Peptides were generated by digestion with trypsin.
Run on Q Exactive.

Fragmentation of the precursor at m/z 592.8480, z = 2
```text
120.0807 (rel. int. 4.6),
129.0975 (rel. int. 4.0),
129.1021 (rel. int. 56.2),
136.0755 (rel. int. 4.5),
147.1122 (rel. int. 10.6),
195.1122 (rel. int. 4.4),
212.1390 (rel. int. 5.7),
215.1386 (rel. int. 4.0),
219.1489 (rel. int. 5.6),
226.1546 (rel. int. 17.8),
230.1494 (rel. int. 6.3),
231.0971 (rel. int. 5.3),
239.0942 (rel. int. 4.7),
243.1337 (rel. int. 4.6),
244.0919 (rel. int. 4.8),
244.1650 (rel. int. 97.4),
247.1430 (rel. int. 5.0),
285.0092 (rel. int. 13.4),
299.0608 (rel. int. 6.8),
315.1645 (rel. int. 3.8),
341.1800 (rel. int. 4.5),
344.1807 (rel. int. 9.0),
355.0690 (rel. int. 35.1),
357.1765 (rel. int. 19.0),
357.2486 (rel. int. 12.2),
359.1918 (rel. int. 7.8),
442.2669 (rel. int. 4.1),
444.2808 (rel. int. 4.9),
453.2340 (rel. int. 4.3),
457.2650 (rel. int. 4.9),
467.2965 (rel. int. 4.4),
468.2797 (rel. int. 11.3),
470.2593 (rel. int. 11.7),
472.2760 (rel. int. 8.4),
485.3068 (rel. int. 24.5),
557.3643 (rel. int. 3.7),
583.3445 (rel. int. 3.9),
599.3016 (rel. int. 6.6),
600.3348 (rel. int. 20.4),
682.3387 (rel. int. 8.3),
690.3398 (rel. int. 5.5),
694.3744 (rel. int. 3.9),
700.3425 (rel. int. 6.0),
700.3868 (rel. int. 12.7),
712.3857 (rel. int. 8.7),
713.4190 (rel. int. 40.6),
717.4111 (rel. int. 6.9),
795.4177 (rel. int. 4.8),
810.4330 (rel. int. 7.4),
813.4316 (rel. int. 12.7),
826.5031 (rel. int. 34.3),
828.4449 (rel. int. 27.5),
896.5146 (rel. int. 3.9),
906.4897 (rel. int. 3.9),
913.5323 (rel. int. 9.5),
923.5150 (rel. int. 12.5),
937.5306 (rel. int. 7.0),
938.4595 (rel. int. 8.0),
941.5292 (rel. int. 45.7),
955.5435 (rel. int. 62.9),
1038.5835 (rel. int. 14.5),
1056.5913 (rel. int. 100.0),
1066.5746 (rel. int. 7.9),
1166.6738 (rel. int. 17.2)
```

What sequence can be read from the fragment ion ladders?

In neutral form, the 2+ precursor at m/z 592.8480 has a mass of 1183.681 Da.

y ladder (C-terminus first), start = water + proton (19.018):
y1 147.1122: +128.0944 = K
y2 244.1650: +97.0528 = P
y3 357.2486: +113.0836 = L/I
y4 485.3068: +128.0582 = Q
y5 600.3348: +115.0280 = D
y6 713.4190: +113.0842 = L/I
y7 826.5031: +113.0841 = L/I
y8 955.5435: +129.0404 = E
y9 1056.5913: +101.0478 = T
Whole peptide (MH+) minus the last y ion: 128.10 = K

Here is the b series, read from the N-terminus and starting from a proton (1.007):
b2 230.1494: +229.1421 = a gap that could be K + T
b3 359.1918: +129.0424 = E
b4 472.2760: +113.0842 = L/I
b6 700.3868: +228.1108 = a gap that could be D + L/I, or E + V, or M + P
b7 828.4449: +128.0581 = Q
b8 941.5292: +113.0843 = L/I
b9 1038.5835: +97.0543 = P
The last b ion falls 128.09 short of MH+ minus water, which corresponds to K

The matching peptide is KTEILDQLPK; 1183.681 Da is its calculated mass. The ladders do not distinguish L from I.

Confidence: high, 99%
What each peak is: y1 (147.1122), y2 (244.1650), y3 (357.2486), y4 (485.3068), y5 (600.3348), y6 (713.4190), y7 (826.5031), y8 (955.5435), y9 (1056.5913), b2 (230.1494), b3 (359.1918), b4 (472.2760), b6 (700.3868), b7 (828.4449), b8 (941.5292), b9 (1038.5835), y1-H2O (129.1021), y2-H2O (226.1546), y4-H2O (467.2965), y4-NH3 (468.2797), y8-H2O (937.5306), b2-H2O (212.1390), b3-H2O (341.1800), b7-H2O (810.4330), b8-H2O (923.5150), a4 (444.2808), a8 (913.5323), int. EI-CO (215.1386), int. TE (231.0971), int. EI (243.1337), int. DQ (244.0919), int. TEI (344.1807), int. LDQ (357.1765), int. TEIL (457.2650), int. ILDQ (470.2593)